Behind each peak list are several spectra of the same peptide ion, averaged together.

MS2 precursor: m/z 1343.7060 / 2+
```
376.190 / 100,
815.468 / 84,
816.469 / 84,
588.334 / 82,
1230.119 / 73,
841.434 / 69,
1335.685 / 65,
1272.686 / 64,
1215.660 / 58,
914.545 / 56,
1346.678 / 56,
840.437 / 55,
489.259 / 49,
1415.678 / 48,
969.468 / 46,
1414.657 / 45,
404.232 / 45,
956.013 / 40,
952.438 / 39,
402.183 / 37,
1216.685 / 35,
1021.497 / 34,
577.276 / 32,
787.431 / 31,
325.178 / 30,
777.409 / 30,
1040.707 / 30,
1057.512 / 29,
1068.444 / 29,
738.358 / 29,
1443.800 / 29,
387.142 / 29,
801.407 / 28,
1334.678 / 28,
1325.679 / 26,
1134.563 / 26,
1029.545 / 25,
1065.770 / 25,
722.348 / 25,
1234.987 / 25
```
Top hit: NLPSSDIIESTSVAGPGFVNIVLSNR
Confidence: probable
Other candidates: none
Bond coverage: 11 of 25
Peak annotations: b3 325.178; y3 376.190; int PSSD 387.142; y4 489.259; y5 588.334; y7 815.468; y7 M+1 816.469; b8 840.437; y8 914.545; b9-NH3 952.438; b9 969.468; y11 1215.660; y24++ 1230.119; y12 1272.686; b13-H2O 1325.679; precursor-H2O++ 1334.678; b14 1414.657; b14 M+1 1415.678

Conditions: Material from Zea mays was analysed. Fragmentation | CID.